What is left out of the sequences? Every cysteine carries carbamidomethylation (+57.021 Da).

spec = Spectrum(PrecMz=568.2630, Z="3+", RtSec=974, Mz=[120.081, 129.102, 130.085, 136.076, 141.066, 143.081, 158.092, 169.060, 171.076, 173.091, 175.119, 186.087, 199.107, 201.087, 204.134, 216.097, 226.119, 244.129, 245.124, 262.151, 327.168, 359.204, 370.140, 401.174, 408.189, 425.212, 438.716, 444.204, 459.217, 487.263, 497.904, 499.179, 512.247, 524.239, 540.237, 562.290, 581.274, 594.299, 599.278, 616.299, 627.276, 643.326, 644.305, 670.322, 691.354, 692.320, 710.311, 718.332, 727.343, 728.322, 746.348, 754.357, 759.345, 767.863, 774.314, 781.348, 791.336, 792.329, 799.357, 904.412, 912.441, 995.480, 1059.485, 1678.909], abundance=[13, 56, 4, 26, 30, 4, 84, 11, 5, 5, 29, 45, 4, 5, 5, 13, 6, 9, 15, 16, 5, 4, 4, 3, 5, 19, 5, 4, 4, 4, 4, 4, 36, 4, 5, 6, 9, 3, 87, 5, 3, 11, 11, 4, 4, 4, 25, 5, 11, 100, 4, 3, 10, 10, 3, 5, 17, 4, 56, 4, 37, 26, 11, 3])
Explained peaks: y1 +R 175.12 | y2 +S 262.15 | y3 +Y 425.21 | y4 +S 512.25 | y5 +S 599.28 | y6 +E 728.32 | y7 +A 799.36 | y8 +L 912.44 | b7 791.34 | b8 +L 904.41 | y1-NH3 158.09 | y2-NH3 245.12 | y3-NH3 408.19 | y5-H2O 581.27 | y6-H2O 710.31 | y7-H2O 781.35 | b7-NH3 774.31 | b8-NH3^2+ 444.20 | int AE-CO 173.09 | int AN 186.09 | int AE 201.09 | int NT 216.10 | int DK 244.13 | int NTDK 459.22 | Imm-Y 136.08
Match: [Carbamyl]-SANTDKMLAESSYSR - 75%; else SANTDK[Carbamyl]MLAESSYSR - 10%
The fragments leave the site open.
Source protein: Uncharacterized protein (PHATR_46710, B5Y3J4); Organism: Phaeodactylum tricornutum; Neutral mass: 1701.767 Da

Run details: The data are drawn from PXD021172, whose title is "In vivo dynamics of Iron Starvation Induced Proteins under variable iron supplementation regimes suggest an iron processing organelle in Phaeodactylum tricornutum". Source species: Phaeodactylum tricornutum. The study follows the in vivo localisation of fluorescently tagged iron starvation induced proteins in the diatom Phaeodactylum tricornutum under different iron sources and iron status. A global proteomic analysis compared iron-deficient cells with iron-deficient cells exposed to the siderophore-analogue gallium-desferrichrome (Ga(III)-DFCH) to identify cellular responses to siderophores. Sample details: material: cells. Digestion of the proteins employed trypsin. Measured on Q Exactive Plus.